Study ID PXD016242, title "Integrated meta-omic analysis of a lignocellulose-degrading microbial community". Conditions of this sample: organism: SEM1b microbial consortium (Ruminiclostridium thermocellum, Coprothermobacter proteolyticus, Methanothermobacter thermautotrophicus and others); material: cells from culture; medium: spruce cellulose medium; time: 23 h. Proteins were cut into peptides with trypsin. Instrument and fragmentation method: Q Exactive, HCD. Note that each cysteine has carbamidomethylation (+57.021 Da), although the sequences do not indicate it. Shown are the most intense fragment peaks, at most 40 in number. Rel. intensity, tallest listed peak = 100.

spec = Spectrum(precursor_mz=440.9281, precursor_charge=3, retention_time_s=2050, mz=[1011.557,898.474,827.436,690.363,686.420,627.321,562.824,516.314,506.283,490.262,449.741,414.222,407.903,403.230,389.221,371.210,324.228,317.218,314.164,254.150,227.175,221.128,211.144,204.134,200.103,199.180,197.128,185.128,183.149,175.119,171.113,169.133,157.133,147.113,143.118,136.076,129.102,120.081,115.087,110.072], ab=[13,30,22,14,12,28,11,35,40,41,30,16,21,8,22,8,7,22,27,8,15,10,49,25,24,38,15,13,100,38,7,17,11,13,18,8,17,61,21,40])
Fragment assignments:
175.119  y(1) +R
403.230  y(3) +LD
490.262  y(4) +S
627.321  y(5) +H
314.164  y(5)^2+
827.436  y(7) +SL
414.222  y(7)^2+
898.474  y(8) +A
449.741  y(8)^2+
1011.557  y(9) +I
506.283  y(9)^2+
562.824  y(10)^2+ +I
407.903  y(11)^3+ +P
197.128  b(2) +VP
516.314  b(10)^2+
169.133  a(2)
157.133  internal-IA-CO
183.149  internal-PI-CO
185.128  internal-IA
199.180  internal-II-CO
211.144  internal-PI
227.175  internal-II
324.228  internal-PII
110.072  imm(H)
Peptide: VPIIASLHSLDR [confident]
Modifications: none; Molecular formula: C59H101N17O17; Monoisotopic mass: 1319.7561 Da; Precursor mass error: +4.8 ppm; Share of listed intensity explained: 69%; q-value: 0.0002; Protein match: ATP-dependent Clp protease ATP-binding subunit ClpX (clpX, L7VRN4); Protein positions: 305-316; Observed mass: 1319.762 Da; Residues the ladder does not order: S6-L7
Further peaks fit a co-eluting peptide: M[Oxidation]KLPFGIAQIGK/3 at m/z 440.26, with y(1) 147.113, y(2) 204.134, y(3) 317.218, b(3) 389.221, y(7) 686.420, b(6) 690.363